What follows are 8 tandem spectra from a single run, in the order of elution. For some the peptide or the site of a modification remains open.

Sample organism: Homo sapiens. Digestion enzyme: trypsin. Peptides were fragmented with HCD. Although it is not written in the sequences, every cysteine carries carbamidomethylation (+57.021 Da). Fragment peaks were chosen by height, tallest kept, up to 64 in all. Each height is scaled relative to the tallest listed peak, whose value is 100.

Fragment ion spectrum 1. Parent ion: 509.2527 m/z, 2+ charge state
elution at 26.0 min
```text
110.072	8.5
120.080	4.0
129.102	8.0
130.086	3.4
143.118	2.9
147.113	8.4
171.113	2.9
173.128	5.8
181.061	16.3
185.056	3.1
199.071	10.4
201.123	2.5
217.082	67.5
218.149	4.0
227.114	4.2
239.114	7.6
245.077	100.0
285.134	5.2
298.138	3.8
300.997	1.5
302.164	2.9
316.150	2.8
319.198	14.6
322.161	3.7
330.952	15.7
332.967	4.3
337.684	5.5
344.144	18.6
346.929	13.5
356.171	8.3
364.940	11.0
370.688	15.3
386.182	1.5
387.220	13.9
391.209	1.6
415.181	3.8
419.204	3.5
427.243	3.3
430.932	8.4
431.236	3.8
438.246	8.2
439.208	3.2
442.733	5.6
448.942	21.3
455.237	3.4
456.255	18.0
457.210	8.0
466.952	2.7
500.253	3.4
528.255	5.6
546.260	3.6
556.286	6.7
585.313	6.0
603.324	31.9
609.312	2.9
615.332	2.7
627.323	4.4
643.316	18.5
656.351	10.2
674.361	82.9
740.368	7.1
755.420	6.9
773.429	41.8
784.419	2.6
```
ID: DEVAFHTAK, probability 99%
Molecular formula: C45H68N12O15 | Theoretical neutral mass: 1016.4927 Da | Taxon: Homo sapiens | Observed mass: 1016.491 Da
Explained peaks: 147.113 [y1+ +K], 218.149 [y2+ +A], 319.198 [y3+ +T], 456.255 [y4+ +H], 603.324 [y5+ +F], 302.164 [y5++], 674.361 [y6+ +A], 337.684 [y6++], 773.429 [y7+ +V], 387.220 [y7++], 245.077 [b2+ +DE], 344.144 [b3+ +V], 415.181 [b4+ +A], 129.102 [y1-H2O+], 130.086 [y1-NH3+], 201.123 [y2-NH3+], 438.246 [y4-H2O+], 585.313 [y5-H2O+], 656.351 [y6-H2O+], 755.420 [y7-H2O+], 442.733 [y8-H2O++], 217.082 [a2+], 316.150 [a3+], 143.118 [int(VA-CO)], 171.113 [int(VA)], 239.114 [int(HT)], 285.134 [int(FH)], 356.171 [int(AFH)], 386.182 [int(FHT)], 455.237 [int(VAFH)], 110.072 [immonium H], 120.080 [immonium F]

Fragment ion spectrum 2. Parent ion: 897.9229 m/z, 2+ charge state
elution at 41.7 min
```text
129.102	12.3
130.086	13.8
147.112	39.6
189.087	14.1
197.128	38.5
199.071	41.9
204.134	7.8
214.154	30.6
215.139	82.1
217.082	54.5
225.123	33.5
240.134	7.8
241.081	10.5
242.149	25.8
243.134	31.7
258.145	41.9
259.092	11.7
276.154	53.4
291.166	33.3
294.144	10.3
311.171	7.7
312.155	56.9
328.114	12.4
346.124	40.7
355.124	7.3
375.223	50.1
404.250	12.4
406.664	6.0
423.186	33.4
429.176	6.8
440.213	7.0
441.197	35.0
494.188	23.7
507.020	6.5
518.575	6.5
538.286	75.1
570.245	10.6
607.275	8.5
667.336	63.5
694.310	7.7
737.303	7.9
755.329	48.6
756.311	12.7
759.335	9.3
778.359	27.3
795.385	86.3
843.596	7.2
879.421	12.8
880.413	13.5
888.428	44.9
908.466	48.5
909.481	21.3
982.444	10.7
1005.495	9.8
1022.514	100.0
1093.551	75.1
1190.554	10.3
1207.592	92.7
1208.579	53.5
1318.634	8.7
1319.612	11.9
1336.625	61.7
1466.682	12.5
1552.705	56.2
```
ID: Q[+0.9840]LSEENANLQEYVEK, probability 80% or QLSEEN[+0.9840]ANLQEYVEK, probability 10% or QLSEENANLQEYVEK as its M+1 isotope, probability 10%
Taxon: Homo sapiens | Observed mass: 1793.831 Da
Explained peaks for the first candidate: 147.112 [y1+ +K], 276.154 [y2+ +E], 375.223 [y3+ +V], 538.286 [y4+ +Y], 795.385 [y6+ +QE], 908.466 [y7+ +L], 1022.514 [y8+ +N], 1093.551 [y9+ +A], 1207.592 [y10+ +N], 1336.625 [y11+ +E], 1552.705 [y13+ +SE], 243.134 [b2+ +Q[+0.9840]L], 129.102 [y1-H2O+], 130.086 [y1-NH3+], 258.145 [y2-H2O+], 778.359 [y6-NH3+], 1005.495 [y8-NH3+], 1190.554 [y10-NH3+], 1318.634 [y11-H2O+], 1319.612 [y11-NH3+], 225.123 [b2-H2O+], 312.155 [b3-H2O+], 441.197 [b4-H2O+], 570.245 [b5-H2O+], 756.311 [b7-NH3+], 982.444 [b9-H2O+], 215.139 [a2+], 189.087 [int(SE-CO)], 199.071 [int(SE-H2O)], 214.154 [int(LQ-CO)], 217.082 [int(SE)], 241.081 [int(EE-H2O)], 242.149 [int(LQ)], 259.092 [int(EE)], 328.114 [int(SEE-H2O)], 346.124 [int(SEE)]

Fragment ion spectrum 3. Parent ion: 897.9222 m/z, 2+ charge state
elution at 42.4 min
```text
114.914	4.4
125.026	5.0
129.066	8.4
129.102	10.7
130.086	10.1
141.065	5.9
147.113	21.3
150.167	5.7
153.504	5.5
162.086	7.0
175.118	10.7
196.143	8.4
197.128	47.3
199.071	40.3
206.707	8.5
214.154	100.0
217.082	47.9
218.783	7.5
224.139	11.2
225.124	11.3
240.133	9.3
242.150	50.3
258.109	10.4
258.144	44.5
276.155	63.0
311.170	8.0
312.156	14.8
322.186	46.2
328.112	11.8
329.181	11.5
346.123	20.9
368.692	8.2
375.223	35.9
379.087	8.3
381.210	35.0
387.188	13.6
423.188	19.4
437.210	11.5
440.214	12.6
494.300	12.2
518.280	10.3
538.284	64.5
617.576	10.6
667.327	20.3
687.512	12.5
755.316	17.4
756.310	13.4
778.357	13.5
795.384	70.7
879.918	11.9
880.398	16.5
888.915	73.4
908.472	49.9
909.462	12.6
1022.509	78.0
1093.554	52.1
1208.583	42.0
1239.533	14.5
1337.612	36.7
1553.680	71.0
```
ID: QLSEEN[+0.9840]ANLQEYVEK, probability 99%
Molecular formula: C76H119N19O31 | Theoretical neutral mass: 1793.8319 Da | Taxon: Homo sapiens | Observed mass: 1793.830 Da
Explained peaks: 147.113 [y1+ +K], 276.155 [y2+ +E], 375.223 [y3+ +V], 538.284 [y4+ +Y], 667.327 [y5+ +E], 795.384 [y6+ +Q], 908.472 [y7+ +L], 1022.509 [y8+ +N], 1093.554 [y9+ +A], 1208.583 [y10+ +N[+0.9840]], 1337.612 [y11+ +E], 1553.680 [y13+ +SE], 242.150 [b2+ +QL], 329.181 [b3+ +S], 129.102 [y1-H2O+], 130.086 [y1-NH3+], 258.144 [y2-H2O+], 778.357 [y6-NH3+], 224.139 [b2-H2O+], 225.124 [b2-NH3+], 311.170 [b3-H2O+], 312.156 [b3-NH3+], 440.214 [b4-H2O+], 755.316 [b7-H2O+], 756.310 [b7-NH3+], 1239.533 [b11-H2O+], 214.154 [a2+], 888.915 [precursor-H2O++], 199.071 [int(SE-H2O)], 217.082 [int(SE)], 258.109 [int(QE)], 328.112 [int(SEE-H2O)], 346.123 [int(SEE)]

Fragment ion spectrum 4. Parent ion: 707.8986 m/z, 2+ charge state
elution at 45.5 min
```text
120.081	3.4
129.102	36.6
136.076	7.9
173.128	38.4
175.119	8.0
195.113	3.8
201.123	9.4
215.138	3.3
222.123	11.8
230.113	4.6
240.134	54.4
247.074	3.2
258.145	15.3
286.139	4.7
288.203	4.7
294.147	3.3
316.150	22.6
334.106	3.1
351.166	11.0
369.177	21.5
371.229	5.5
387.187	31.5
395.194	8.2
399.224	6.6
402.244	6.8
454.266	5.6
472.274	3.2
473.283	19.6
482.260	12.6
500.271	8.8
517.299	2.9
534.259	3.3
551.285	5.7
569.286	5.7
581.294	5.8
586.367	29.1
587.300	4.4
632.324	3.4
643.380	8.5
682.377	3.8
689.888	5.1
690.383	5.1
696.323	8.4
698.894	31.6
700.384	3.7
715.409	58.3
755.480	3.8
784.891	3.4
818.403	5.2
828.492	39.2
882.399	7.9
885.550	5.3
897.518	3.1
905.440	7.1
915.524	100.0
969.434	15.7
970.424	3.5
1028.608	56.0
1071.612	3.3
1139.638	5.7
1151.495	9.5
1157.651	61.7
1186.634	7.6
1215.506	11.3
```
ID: EKELSIELANIR, probability 99%
Molecular formula: C61H107N17O21 | Theoretical neutral mass: 1413.7827 Da | Taxon: Homo sapiens | Observed mass: 1413.783 Da
Explained peaks: 175.119 [y1+ +R], 288.203 [y2+ +I], 402.244 [y3+ +N], 473.283 [y4+ +A], 586.367 [y5+ +L], 715.409 [y6+ +E], 828.492 [y7+ +I], 915.524 [y8+ +S], 1028.608 [y9+ +L], 1157.651 [y10+ +E], 643.380 [y11++ +K], 258.145 [b2+ +EK], 387.187 [b3+ +E], 500.271 [b4+ +L], 587.300 [b5+ +S], 700.384 [b6+ +I], 897.518 [y8-H2O+], 1139.638 [y10-H2O+], 240.134 [b2-H2O+], 369.177 [b3-H2O+], 482.260 [b4-H2O+], 569.286 [b5-H2O+], 682.377 [b6-H2O+], 472.274 [a4+], 698.894 [precursor-H2O++], 173.128 [int(LS-CO)], 201.123 [int(LS)], 371.229 [int(KEL)]

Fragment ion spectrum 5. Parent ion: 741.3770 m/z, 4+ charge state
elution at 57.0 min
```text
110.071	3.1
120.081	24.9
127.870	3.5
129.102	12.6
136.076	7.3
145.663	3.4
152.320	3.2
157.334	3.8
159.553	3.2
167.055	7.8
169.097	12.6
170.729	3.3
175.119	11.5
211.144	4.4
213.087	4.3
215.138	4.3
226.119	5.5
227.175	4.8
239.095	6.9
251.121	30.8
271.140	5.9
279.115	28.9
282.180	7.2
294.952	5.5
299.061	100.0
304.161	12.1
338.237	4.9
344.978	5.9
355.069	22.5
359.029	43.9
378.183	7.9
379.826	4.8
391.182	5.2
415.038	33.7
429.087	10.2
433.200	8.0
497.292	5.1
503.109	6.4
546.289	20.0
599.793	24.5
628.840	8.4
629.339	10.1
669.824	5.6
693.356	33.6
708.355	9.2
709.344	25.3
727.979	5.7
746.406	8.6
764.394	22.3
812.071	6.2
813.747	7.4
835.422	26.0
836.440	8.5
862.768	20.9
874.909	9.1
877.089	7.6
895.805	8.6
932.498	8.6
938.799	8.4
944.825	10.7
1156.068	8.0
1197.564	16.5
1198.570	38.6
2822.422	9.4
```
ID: MFVFKITTTKQQDHFFQAAFLEER, probability 90%
Molecular formula: C138H204N34O37S | Theoretical neutral mass: 2961.4847 Da | Taxon: Homo sapiens | Observed mass: 2961.479 Da
Explained peaks: 175.119 [y1+ +R], 304.161 [y2+ +E], 433.200 [y3+ +E], 546.289 [y4+ +L], 693.356 [y5+ +F], 764.394 [y6+ +A], 835.422 [y7+ +A], 279.115 [b2+ +MF], 378.183 [b3+ +V], 874.909 [y14-NH3++], 251.121 [a2+], 271.140 [int(QAA)], 110.071 [immonium H], 120.081 [immonium F]

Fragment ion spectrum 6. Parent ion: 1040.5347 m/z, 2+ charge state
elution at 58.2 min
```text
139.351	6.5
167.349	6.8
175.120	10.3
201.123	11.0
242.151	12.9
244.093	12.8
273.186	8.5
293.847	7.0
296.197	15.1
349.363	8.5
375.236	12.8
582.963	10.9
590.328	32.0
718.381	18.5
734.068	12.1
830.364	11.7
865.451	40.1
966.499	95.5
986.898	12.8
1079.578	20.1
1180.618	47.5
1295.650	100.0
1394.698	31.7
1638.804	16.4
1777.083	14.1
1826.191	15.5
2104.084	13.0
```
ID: LSLQDQ[+0.9840]VDTLTFQSQSLR, probability 85% or LSLQDQVDTLTFQSQSLR as its M+1 isotope, probability 10% or LSLQ[+0.9840]DQVDTLTFQSQSLR, probability 5%
Molecular formula: C89H146N24O33 | Theoretical neutral mass: 2079.0484 Da | Taxon: Homo sapiens | Observed mass: 2079.055 Da
Explained peaks for the first candidate: 175.120 [y1+ +R], 375.236 [y3+ +SL], 590.328 [y5+ +SQ], 718.381 [y6+ +Q], 865.451 [y7+ +F], 966.499 [y8+ +T], 1079.578 [y9+ +L], 1180.618 [y10+ +T], 1295.650 [y11+ +D], 1638.804 [y14+ +DQ[+0.9840]V], 201.123 [b2+ +LS], 296.197 [b3-H2O+], 242.151 [int(LQ)], 244.093 [int(QD)]

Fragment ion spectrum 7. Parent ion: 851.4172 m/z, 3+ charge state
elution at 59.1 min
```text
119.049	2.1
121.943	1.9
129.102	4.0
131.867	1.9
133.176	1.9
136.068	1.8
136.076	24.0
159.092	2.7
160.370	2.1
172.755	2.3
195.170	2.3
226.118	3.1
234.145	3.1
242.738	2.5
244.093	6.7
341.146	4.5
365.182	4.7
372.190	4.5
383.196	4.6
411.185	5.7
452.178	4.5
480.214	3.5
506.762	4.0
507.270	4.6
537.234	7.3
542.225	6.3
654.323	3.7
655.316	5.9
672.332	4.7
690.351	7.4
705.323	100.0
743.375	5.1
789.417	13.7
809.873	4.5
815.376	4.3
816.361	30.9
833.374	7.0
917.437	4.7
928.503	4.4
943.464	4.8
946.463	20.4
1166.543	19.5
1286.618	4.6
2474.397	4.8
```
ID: QEGLMIASSLLNEGYLQPAGDMSK, probability 90%
Molecular formula: C109H178N28O38S2 | Theoretical neutral mass: 2551.2298 Da | Taxon: Homo sapiens | Observed mass: 2551.230 Da
Explained peaks: 234.145 [y2+ +SK], 365.182 [y3+ +M], 480.214 [y4+ +D], 537.234 [y5+ +G], 705.323 [y7+ +PA], 833.374 [y8+ +Q], 946.463 [y9+ +L], 1166.543 [y11+ +GY], 672.332 [b6+], 743.375 [b7+ +A], 917.437 [b9+ +SS], 129.102 [y1-H2O+], 815.376 [y8-H2O+], 816.361 [y8-NH3+], 411.185 [b4-NH3+], 542.225 [b5-NH3+], 654.323 [b6-H2O+], 655.316 [b6-NH3+], 226.118 [int(QP)], 244.093 [int(NE)], 341.146 [int(PAGD)], 136.076 [immonium Y]

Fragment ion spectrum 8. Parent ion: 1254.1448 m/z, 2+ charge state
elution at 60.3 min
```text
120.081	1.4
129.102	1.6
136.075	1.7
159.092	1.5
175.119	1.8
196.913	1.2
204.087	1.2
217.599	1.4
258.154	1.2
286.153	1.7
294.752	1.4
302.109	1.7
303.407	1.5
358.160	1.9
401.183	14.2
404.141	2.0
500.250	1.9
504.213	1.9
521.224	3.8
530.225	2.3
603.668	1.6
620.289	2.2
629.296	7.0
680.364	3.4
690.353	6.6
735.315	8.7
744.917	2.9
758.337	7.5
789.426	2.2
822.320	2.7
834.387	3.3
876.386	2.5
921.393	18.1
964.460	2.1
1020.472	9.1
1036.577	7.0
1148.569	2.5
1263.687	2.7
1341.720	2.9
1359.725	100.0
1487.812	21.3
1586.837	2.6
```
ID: VWDVEEYVKPPEGGSVFSIITR, probability 90%
Molecular formula: C116H175N27O35 | Theoretical neutral mass: 2506.2744 Da | Taxon: Homo sapiens | Observed mass: 2506.275 Da
Explained peaks: 175.119 [y1+ +R], 1036.577 [y10+], 1359.725 [y13+ +PPE], 680.364 [y13++], 1487.812 [y14+ +K], 286.153 [b2+ +VW], 401.183 [b3+ +D], 500.250 [b4+ +V], 629.296 [b5+ +E], 758.337 [b6+ +E], 921.393 [b7+ +Y], 1020.472 [b8+ +V], 1148.569 [b9+ +K], 258.154 [y2-H2O+], 1341.720 [y13-H2O+], 358.160 [int(VEE)], 521.224 [int(VEEY)], 530.225 [int(WDVE)], 120.081 [immonium F], 136.075 [immonium Y], 159.092 [immonium W]